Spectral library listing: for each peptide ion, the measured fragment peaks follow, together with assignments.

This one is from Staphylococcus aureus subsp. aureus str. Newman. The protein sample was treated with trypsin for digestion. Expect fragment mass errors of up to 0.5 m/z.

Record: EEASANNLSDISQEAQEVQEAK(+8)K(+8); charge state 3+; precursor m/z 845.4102
1024.26 / 100 = y18++
770.39 / 60
967.21 / 48 = y17++
699.44 / 43
1103.31 / 43 = y20++
1059.83 / 42 = y19++
827.47 / 40
828.25 / 38
833.56 / 36
1138.68 / 36 = y21++
910.23 / 24 = y16++
586.37 / 23
730.58 / 22
853.61 / 21 = y15++
735.79 / 19 = b14-H2O++ or y20+++
753.80 / 17
1015.65 / 17
811.37 / 15 = b8-H2O
696.03 / 15 = y12++
810.48 / 13
974.81 / 13
759.54 / 13 = y21+++
1051.36 / 13
834.18 / 12
742.48 / 11
657.42 / 10
473.27 / 10 = y4-H2O
1146.25 / 8
752.50 / 8 = y13++
681.26 / 8
1031.01 / 7
381.18 / 7
452.25 / 7
610.67 / 7
624.44 / 6
1095.13 / 6
399.07 / 5 = b4-H2O
925.69 / 5
602.58 / 5
623.73 / 5
968.18 / 5
957.93 / 4
634.58 / 4
636.56 / 4
464.35 / 4
941.73 / 4
500.48 / 4
558.31 / 4
975.79 / 4
1175.65 / 4 = y10
1031.81 / 4
470.33 / 3
568.43 / 3
1094.46 / 3
1158.54 / 3
893.55 / 3
1085.79 / 3
532.35 / 3
556.39 / 3
1226.68 / 3
911.32 / 3
1416.87 / 3
1229.50 / 3
1208.99 / 3
499.25 / 3
523.97 / 3 = y9++
1151.32 / 2
1429.94 / 2
403.28 / 2
1447.99 / 2
342.29 / 2
1374.79 / 2
363.15 / 2
458.12 / 2
1231.69 / 2 = b12
312.22 / 2
1232.87 / 2 = b12 isotope
337.25 / 2
411.32 / 2
1321.90 / 2
300.54 / 2
1230.68 / 2
1309.83 / 2
1316.38 / 2
251.11 / 2
1477.89 / 2
299.16 / 1
1375.66 / 1
1302.64 / 1
1427.78 / 1
1448.81 / 1
1330.81 / 1
1292.80 / 1
1441.73 / 1
284.32 / 1
1287.90 / 1
1438.00 / 1
Assignment confidence: confident, 99%

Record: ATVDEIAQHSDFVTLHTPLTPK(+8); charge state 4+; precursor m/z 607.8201
752.91 / 100 = y20+++
719.86 / 59 = y19+++
746.93 / 15 = y20-H2O+++
681.63 / 13 = y18+++
599.03 / 13
789.96 / 11
564.90 / 11
594.64 / 9
713.87 / 7
786.70 / 6 = y21+++
638.52 / 5 = y17+++
753.70 / 5
590.23 / 4
675.78 / 3
801.58 / 3 = y7
571.41 / 3
589.34 / 3
800.71 / 3
563.42 / 3 = y5
780.59 / 2
720.62 / 2
583.37 / 2
631.43 / 2 = y11++
254.01 / 2
534.52 / 2
498.31 / 1
664.60 / 1
900.52 / 1
Assignment confidence: confident, 99%

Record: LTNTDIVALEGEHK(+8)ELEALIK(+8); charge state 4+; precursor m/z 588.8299
713.46 / 100 = y19+++
747.13 / 52 = y20+++
798.58 / 50 = y14++
707.58 / 32 = y19-H2O+++
706.54 / 31 = y12++
763.03 / 29 = y13++
848.11 / 22 = y15++
750.51 / 21
741.14 / 20
641.77 / 19 = y11++ or y17+++
532.69 / 14 = y14+++
961.87 / 13 = y17++
579.41 / 12
675.52 / 12 = y18+++
565.83 / 11 = y15+++
788.78 / 9
509.06 / 8 = y13+++
962.60 / 7
658.43 / 6 = b6
640.37 / 6 = b6-H2O
570.35 / 5
767.01 / 5
1012.81 / 5 = y18++
904.50 / 5 = y16++
571.24 / 5
548.44 / 5
215.02 / 5 = b2
545.24 / 4 = b5
642.44 / 4
573.75 / 4
810.56 / 4 = b8-H2O
828.55 / 4 = b8
468.57 / 4
811.42 / 3
905.13 / 3
216.03 / 3
480.44 / 2 = y8++
471.31 / 2
186.99 / 2
960.62 / 2
465.39 / 2
953.72 / 2
444.52 / 2
860.60 / 1
370.79 / 1
330.52 / 1
389.30 / 1
1043.37 / 1
Assignment confidence: confident, 99%

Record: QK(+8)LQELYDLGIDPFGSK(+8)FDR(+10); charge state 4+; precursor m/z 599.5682
628.91 / 100 = y11++
743.03 / 40 = y13++
486.37 / 27 = y8++
685.49 / 27 = y12++
581.41 / 18
824.41 / 16 = y14++
590.84 / 16
570.45 / 16 = b9++
543.81 / 15 = y9++
513.90 / 10 = b8++
582.35 / 9
556.47 / 9
504.99 / 9 = b8-H2O++
561.60 / 8
712.60 / 7
841.55 / 7
912.56 / 6
748.63 / 6 = b6
485.66 / 6
798.56 / 6
358.13 / 5
825.10 / 5
447.47 / 5
457.37 / 4
641.43 / 4
482.56 / 4
690.62 / 4
793.70 / 4
471.38 / 4
835.26 / 3
754.68 / 3
727.59 / 3
732.50 / 3
1009.58 / 3
704.13 / 3
815.63 / 3
971.73 / 3
433.61 / 2
343.23 / 2
637.62 / 2
374.76 / 2 = b6++
969.55 / 2
655.22 / 2
424.52 / 2
1026.65 / 2 = b8
392.25 / 2
399.29 / 2
360.59 / 2
1008.72 / 2
279.12 / 2
970.61 / 2
364.16 / 2
366.23 / 2
300.26 / 2
287.11 / 2
341.20 / 1
958.56 / 1
911.67 / 1
920.64 / 1
976.72 / 1
247.12 / 1
893.63 / 1
894.62 / 1
1068.57 / 1
Assignment confidence: confident, 99%